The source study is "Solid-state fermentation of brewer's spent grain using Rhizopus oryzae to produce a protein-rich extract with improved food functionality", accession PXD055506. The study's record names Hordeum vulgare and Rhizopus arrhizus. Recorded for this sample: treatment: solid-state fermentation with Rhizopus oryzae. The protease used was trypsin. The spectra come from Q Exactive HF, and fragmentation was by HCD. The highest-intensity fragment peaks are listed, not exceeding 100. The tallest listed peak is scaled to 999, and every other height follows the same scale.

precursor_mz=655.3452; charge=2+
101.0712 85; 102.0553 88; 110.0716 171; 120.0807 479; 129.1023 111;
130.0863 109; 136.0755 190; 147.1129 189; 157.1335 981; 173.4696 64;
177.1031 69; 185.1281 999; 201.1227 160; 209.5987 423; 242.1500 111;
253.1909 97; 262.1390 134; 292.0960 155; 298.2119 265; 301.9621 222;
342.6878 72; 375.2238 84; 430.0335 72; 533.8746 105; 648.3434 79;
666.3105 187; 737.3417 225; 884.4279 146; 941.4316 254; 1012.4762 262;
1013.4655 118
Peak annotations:
ion	m/z
y_1 +K	147.1129
y_2 +D	262.1390
y_3 +L	375.2238
y_6 +GM[Dioxidation]A	666.3105
y_7 +A	737.3417
y_9 +GF	941.4316
y_10 +A	1012.4762
b_2 +AL	185.1281
b_3 +L	298.2119
y_1-H2O	129.1023
y_1-NH3	130.0863
a_2	157.1335
LAG internal	242.1500
AGM[Dioxidation] internal	292.0960
immonium F	120.0807
Sequence: ALLAGFAGM[Dioxidation]ALDK (probable, 85%)
Chemical formula: C58H96N14O18S; Calculated monoisotopic mass: 1308.6748 Da; Neutral mass: 1308.676 Da; Residues whose order the peaks leave open: A1-L2, G5-F6, G8-A10